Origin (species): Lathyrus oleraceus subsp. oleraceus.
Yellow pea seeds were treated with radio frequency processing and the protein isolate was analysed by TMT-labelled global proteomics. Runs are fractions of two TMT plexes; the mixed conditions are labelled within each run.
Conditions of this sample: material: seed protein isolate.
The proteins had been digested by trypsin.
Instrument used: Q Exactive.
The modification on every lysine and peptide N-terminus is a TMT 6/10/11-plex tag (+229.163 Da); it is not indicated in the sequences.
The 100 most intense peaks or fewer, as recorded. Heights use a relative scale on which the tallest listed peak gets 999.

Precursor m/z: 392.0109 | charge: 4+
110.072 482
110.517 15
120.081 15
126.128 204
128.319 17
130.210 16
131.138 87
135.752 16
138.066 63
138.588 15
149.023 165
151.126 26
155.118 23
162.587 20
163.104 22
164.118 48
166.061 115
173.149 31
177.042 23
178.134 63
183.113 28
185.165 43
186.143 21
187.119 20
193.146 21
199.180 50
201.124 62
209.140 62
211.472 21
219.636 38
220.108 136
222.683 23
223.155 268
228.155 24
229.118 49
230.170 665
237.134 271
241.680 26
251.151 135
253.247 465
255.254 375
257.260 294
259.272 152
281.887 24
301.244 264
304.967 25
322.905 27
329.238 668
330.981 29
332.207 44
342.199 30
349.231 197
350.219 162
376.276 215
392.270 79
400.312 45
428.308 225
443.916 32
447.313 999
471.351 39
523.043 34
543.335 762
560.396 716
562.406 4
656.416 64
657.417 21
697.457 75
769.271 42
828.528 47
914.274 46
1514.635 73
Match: VVDLIVHIAK
Confidence: 0.99
Lower-ranked matches: none close
Mass error: +1.7 ppm
Matched intensity: 69%
Cleavages seen: 8 of 9
Neutral mass: 1564.014 Da
Order not fixed by the main ion series: I5-V6
Ions assigned:
110.072  immonium H
126.128  tag reporter
131.138  tag reporter
201.124  internal DL-CO
209.140  internal VH-CO
223.155  internal HI-CO
229.118  internal DL
230.170  tag ion
237.134  internal VH
251.151  internal HI
301.244  a1
329.238  b1
349.231  y4 2+
350.219  internal IVH
376.276  y1
400.312  a2
428.308  b2
447.313  y2
543.335  b3
560.396  y3
656.416  b4
657.417  b4 13C
697.457  y4